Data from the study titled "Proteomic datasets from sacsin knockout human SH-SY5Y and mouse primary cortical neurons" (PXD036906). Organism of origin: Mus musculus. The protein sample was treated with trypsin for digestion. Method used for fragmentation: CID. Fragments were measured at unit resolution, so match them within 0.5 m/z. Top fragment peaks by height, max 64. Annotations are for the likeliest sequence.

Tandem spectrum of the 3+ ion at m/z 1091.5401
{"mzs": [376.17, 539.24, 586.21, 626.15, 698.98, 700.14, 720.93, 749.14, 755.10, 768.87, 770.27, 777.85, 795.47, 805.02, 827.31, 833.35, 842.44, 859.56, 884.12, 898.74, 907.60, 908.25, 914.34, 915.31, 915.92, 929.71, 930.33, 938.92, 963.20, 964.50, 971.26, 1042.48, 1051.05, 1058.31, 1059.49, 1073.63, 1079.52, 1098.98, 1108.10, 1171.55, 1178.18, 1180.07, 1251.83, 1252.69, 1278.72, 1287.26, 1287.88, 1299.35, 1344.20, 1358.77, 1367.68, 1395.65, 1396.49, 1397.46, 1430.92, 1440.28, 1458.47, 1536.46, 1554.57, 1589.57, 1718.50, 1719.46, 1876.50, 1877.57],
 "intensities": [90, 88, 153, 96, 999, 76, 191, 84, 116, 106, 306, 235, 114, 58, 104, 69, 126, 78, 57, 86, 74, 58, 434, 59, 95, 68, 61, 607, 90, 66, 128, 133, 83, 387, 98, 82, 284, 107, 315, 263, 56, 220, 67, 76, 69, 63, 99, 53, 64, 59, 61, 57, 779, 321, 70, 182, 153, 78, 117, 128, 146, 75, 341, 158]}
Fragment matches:
  376.17 y1
  539.24 y2
  626.15 y3
  755.10 y4
  884.12 y5
  971.26 y6
  1058.31 y7
  1299.35 y9
  1396.49 y10
  749.14 y11²⁺
  1554.57 y12
  777.85 y12²⁺
  842.44 y13²⁺
  907.60 y14²⁺
  964.50 y15²⁺
  1180.07 y19²⁺
  1251.83 y21²⁺
  1287.88 y22²⁺
  1344.20 y23²⁺
  770.27 b5
  827.31 b6
  914.34 b7
  1458.47 b12
  1589.57 b13
  795.47 b13²⁺
  1718.50 b14
  1876.50 b16
  938.92 b16²⁺
  1108.10 b19²⁺
  1367.68 b24²⁺
  1536.46 y12-H2O
  833.35 y13-H2O²⁺
  898.74 y14-H2O²⁺
  929.71 b16-H2O²⁺
  1098.98 b19-H2O²⁺
  586.21 b3 or y8²⁺
  698.98 b4 or y10²⁺
  1042.48 b18-H2O²⁺ or y17-H2O²⁺
  1051.05 y17²⁺ or b18²⁺
  1171.55 y8 or b9
  915.31 b7+i
  1059.49 y7+i
  1397.46 y10+i
  1719.46 b14+i
  1877.57 b16+i
Top candidate: [TMT6plex]-QEVIAGSPC[Carbamidomethyl]SSLMEGTPQISSEESYK[TMT6plex] (confidence 0.99)
Precursor error: -0.3 ppm
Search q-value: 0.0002
Source protein: Ankyrin-2 (Ank2, Q8C8R3)
Location: 2170-2195
Observed mass: 3271.598 Da
Stretches of unproven order: Q1-V3, P8-S11, Q18-I19